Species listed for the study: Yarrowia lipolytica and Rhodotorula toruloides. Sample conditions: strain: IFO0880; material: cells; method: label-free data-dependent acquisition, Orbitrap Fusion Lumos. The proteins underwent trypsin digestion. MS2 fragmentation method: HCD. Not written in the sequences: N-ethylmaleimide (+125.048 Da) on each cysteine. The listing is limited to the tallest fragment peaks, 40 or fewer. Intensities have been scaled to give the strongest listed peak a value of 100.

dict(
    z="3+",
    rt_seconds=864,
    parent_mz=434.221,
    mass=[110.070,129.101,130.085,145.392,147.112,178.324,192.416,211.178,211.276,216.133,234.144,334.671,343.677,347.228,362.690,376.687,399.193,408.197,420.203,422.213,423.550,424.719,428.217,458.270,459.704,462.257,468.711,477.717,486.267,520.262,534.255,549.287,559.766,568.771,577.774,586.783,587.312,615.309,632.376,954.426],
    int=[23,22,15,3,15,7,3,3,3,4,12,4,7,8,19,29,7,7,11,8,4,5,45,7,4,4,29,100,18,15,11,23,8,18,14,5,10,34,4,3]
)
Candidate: SRIEEHSDLSK [confident]
Modified residues: none | Intensity explained: 84% | Protein's organism: Rhodotorula toruloides | Order not fixed by the main ion series: S1-E4
Peak labels: 147.112 y1, 234.144 y2, 347.228 y3, 462.257 y4, 549.287 y5, 343.677 y6^2, 408.197 y7^2, 486.267 b4, 615.309 b5, 376.687 b6^2, 420.203 b7^2, 954.426 b8, 477.717 b8^2, 534.255 b9^2, 577.774 b10^2, 129.101 y1-18, 130.085 y1-17, 216.133 y2-18, 334.671 y6-18^2, 399.193 y7-18^2, 468.711 b8-18^2, 568.771 b10-18^2, 458.270 a4, 587.312 a5, 428.217 precursor-18^3, 110.070 imm. H